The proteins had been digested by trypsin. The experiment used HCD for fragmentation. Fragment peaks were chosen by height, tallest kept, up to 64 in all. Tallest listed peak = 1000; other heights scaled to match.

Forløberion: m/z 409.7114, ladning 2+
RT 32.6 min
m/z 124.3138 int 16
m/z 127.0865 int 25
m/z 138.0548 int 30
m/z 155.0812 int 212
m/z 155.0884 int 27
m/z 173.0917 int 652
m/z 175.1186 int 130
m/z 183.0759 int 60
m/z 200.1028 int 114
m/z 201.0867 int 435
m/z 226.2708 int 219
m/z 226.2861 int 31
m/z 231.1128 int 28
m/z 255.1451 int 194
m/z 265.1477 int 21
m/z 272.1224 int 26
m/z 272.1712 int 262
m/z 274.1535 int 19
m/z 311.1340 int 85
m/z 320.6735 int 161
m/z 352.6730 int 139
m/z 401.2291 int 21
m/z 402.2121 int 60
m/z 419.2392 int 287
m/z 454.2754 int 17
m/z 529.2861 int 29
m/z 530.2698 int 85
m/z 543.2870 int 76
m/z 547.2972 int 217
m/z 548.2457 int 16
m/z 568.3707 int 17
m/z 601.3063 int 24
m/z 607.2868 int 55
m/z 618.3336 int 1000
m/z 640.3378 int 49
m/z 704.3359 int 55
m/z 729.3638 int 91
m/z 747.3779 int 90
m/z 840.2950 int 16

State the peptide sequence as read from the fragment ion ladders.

Precursor neutral mass is 817.408 Da (m/z 409.7114, charge state 2+).

We read the y series from the C-terminus, starting from water plus a proton (19.018):
y1 175.1186: +156.1008 = R
y2 272.1712: +97.0526 = P
y3 419.2392: +147.0680 = F
y4 547.2972: +128.0580 = Q
y5 618.3336: +71.0364 = A
y6 747.3779: +129.0443 = E
The gap from the last y ion to the whole peptide (MH+) is 71.04, which corresponds to A

b ladder, read from the N-terminal end, beginning with a proton (1.007):
b2 201.0867: +200.0794 = a mass that would fit A + E
b3 272.1224: +71.0357 = A

The match is the peptide AEAQFPR. Its calculated mass is 817.408 Da.

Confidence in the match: firm, 99%
Peak annotations: a2 173.0917; y1 175.1186; b2-H2O 183.0759; internal AQ 200.1028; b2 201.0867; y2-NH3 255.1451; b3 272.1224; y2 272.1712; y4 2+ 274.1535; y3-H2O 401.2291; y3-NH3 402.2121; y3 419.2392; y4-H2O 529.2861; y4-NH3 530.2698; y4 547.2972; y5-NH3 601.3063; y5 618.3336; y6-H2O 729.3638; y6 747.3779